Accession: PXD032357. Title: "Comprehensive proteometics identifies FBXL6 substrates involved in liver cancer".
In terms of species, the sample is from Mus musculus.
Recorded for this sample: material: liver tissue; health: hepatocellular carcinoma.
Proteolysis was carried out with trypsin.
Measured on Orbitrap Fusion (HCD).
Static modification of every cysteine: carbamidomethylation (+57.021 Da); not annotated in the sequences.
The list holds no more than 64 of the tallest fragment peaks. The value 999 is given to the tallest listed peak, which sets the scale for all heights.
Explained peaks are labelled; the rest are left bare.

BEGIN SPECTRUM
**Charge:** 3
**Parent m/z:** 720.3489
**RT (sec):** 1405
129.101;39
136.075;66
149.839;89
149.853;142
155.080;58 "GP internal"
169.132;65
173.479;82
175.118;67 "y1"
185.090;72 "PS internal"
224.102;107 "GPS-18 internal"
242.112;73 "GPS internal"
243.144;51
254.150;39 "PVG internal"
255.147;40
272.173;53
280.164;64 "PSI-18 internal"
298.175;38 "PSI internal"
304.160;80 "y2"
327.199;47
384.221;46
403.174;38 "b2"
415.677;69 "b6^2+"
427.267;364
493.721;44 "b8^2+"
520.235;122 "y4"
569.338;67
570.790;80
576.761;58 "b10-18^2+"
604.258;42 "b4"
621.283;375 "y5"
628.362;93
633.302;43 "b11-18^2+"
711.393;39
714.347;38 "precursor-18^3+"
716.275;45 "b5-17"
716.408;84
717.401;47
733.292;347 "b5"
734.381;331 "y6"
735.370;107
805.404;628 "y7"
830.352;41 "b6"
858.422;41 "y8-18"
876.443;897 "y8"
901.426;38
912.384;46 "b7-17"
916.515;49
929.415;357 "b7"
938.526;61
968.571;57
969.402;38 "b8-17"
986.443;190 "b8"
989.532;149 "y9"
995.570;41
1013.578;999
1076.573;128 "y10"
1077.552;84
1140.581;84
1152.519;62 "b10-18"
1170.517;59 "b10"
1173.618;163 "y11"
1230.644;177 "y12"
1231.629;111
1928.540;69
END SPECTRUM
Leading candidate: K[GG]CSNEPVGPSIAALTSEER
Assignment confidence: confident, 99%
Molecular formula: C88H147N27O34S | Monoisotopic mass: 2158.0324 Da | Error: -3.5 ppm | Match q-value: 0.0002 | Protein: Peroxisomal carnitine O-octanoyltransferase (Crot, Q9DC50) | Residues: 227-245 | Species: Mus musculus | Precursor neutral mass: 2158.025 Da | Order taken from the database: K1-C2, S3-N4, S16-E17